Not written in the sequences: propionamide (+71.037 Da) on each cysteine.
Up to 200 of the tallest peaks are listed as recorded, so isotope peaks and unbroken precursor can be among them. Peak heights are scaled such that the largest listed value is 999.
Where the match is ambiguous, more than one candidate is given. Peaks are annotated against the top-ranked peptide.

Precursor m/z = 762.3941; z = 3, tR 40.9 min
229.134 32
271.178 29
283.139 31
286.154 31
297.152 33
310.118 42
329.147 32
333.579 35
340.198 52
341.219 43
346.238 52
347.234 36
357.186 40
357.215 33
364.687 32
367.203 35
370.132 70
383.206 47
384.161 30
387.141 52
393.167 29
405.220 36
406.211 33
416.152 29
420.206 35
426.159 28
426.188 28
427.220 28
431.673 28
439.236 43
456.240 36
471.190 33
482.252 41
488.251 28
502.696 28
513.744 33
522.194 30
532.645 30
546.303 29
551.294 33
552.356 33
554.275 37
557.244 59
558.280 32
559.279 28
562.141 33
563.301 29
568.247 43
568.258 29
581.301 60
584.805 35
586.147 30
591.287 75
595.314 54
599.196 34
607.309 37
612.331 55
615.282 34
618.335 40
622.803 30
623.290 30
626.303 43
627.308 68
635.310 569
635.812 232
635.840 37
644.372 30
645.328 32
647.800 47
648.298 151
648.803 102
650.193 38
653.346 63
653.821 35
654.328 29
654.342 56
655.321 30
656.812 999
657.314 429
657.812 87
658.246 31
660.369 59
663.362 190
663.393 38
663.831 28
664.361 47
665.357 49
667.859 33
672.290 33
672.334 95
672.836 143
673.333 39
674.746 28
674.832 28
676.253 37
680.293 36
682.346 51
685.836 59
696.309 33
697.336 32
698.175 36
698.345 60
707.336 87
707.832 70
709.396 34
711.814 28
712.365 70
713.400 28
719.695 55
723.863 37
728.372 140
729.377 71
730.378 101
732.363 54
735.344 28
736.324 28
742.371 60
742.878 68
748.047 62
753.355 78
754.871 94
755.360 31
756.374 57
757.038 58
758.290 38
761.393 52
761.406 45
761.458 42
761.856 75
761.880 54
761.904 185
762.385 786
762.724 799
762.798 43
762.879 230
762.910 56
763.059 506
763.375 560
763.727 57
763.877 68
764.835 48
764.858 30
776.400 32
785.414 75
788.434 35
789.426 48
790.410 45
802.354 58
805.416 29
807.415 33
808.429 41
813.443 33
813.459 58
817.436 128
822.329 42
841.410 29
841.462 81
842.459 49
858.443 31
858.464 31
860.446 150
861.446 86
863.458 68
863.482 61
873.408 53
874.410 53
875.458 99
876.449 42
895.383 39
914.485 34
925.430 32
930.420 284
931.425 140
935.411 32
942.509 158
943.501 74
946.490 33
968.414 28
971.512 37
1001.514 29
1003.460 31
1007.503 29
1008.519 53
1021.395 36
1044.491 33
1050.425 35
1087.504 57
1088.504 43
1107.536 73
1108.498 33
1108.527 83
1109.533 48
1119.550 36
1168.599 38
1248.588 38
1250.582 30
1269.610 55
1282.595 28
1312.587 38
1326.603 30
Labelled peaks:
788.434,y6
875.458,y7
946.490,y8
672.334,y12^2+
286.154,b2
383.206,b3
581.301,b5
728.372,b6
364.687,b6^2+
841.462,b7
942.509,b8
1168.599,b10
584.805,b10^2+
271.178,y2-NH3
858.443,y7-NH3
615.282,y11-NH3^2+
663.831,y12-NH3^2+
563.301,b5-H2O
697.336,b13-NH3^2+
813.459,a7
756.374,p-H2O^3+
672.836,y12^2+ iso1
673.333,y12^2+ iso2
729.377,b6 iso1
842.459,b7 iso1
What it could be:
#1 ERPPTFLTPEGNASNKEELR (prob. 90%)
PTMs: none | Formula: C98H157N29O34 | Calculated monoisotopic mass: 2284.1448 Da | Intensity explained: 10% | Protein match: Neuronal cell adhesion molecule (NRCAM, Q92823) | Order taken from the database: E1-R2, P4-T5, P9-E10, G11-N12, N15-R20

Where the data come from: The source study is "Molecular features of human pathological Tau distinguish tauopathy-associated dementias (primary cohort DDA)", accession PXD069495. Sample from Homo sapiens. Enzyme used for proteolysis: trypsin. MS used: timsTOF Pro.